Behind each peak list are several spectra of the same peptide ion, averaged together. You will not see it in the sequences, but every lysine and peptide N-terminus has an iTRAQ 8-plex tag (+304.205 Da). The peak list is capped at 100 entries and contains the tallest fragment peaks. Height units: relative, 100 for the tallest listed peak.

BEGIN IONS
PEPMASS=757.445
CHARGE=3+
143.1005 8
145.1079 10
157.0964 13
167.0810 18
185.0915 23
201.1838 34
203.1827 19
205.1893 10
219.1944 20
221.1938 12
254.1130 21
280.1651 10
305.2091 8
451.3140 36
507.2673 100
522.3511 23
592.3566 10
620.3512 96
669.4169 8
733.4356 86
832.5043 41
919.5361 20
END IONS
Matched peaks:
int(SP-CO) 157.10
int(SP-H2O) 167.08
int(SP) 185.09
intact tag 305.21
y(1) 451.31
b(2) 507.27
y(2) 522.35
a(3) 592.36
b(3) 620.35
y(3) 669.42
b(4) 733.44
b(5) 832.50
b(6) 919.54
Candidate: SDIIVSPSILSANFAK
Confidence in the match: 99%
Close rivals: none found
Chemical formula: C89[13C]14H172N24[15N]2O30
Monoisotopic mass: 2269.3143 Da
Backbone bonds with an ion: 8 of 15
Protein: Ribulose-5-phosphate-3-epimerase, chloroplastic (RPE, Q9SAU2)
Taxon: Arabidopsis thaliana
Stretches of unproven order: S1-D2, P7-N13

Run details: Sample species: Arabidopsis thaliana. Precursor fragmentation: HCD.